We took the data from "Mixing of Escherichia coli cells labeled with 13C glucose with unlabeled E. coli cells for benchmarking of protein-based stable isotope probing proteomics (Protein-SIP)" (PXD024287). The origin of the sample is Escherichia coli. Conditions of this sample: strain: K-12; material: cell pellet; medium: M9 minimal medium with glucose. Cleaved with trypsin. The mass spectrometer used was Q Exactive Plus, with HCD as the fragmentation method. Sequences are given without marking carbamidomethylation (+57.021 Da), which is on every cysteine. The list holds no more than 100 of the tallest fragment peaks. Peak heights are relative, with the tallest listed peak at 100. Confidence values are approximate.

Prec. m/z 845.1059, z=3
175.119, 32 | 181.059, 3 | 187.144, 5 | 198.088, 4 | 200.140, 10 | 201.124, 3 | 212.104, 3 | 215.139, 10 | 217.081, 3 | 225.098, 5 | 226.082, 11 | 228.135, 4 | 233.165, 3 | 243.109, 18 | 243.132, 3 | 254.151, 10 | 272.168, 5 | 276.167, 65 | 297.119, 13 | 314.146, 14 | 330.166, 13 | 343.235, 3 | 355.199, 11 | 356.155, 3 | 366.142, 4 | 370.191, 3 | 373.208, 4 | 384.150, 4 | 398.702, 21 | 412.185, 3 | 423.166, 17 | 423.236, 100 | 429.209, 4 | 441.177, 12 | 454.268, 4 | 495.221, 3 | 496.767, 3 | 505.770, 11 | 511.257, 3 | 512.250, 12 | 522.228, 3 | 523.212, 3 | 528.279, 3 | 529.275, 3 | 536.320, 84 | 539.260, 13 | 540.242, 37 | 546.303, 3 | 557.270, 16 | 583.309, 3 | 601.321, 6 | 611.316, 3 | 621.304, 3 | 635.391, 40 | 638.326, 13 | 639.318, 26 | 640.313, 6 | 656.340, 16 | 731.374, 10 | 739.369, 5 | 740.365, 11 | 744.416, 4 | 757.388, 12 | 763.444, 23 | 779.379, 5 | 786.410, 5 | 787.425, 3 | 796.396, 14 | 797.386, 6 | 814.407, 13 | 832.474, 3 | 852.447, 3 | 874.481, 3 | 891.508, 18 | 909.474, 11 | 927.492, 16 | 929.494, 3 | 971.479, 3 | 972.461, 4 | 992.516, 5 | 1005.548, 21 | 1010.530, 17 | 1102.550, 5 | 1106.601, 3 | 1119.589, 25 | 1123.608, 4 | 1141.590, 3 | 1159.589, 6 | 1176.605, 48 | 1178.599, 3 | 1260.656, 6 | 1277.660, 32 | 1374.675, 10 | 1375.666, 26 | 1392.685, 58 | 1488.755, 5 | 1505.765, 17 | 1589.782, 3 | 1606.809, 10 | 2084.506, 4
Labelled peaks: y1 = 175.119 | LT-CO internal = 187.144 | QV-CO internal = 200.140 | VT internal = 201.124 | LT internal = 215.139 | DT internal = 217.081 | b2-H2O = 225.098 | b2-NH3 = 226.082 | QV internal = 228.135 | b2 = 243.109 | y2 = 276.167 | b3-NH3 = 297.119 | b3 = 314.146 | TID internal = 330.166 | TGLT internal = 373.208 | b4-NH3 = 384.150 | y3 = 423.236 | b5-NH3 = 441.177 | a6 = 529.275 | y4 = 536.320 | b6-H2O = 539.260 | b6-NH3 = 540.242 | b6 = 557.270 | y5 = 635.391 | b7-H2O = 638.326 | b7-NH3 = 639.318 | b7 = 656.340 | b8-H2O = 739.369 | b8-NH3 = 740.365 | b8 = 757.388 | y6 = 763.444 | a9 = 786.410 | b9-H2O = 796.396 | b9-NH3 = 797.386 | b9 = 814.407 | y7-NH3 = 874.481 | y7 = 891.508 | b10-H2O = 909.474 | b10 = 927.492 | y8 = 1005.548 | b11-H2O = 1010.530 | y9-NH3 = 1102.550 | y9 = 1119.589 | b12-H2O = 1123.608 | y10-NH3 = 1159.589 | y10 = 1176.605 | y11 = 1277.660 | y12-H2O = 1374.675 | y12-NH3 = 1375.666 | y12 = 1392.685 | y13-NH3 = 1488.755 | y13 = 1505.765 | y14-NH3 = 1589.782 | y14 = 1606.809
First choice: QNASGVVTGLTIDTGNNQQVLFTR
Match probability: 99%
Modified residues: none; Theoretical neutral mass: 2532.2932 Da; Precursor mass error: +1.0 ppm; Matched intensity: 81%; Bonds covered: 20 of 23; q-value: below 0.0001; Source protein: Cell division protein YtfB (ytfB, P39310); Position in protein: 179-202; Order not shown by the fragments: Q1-N2, S4-V6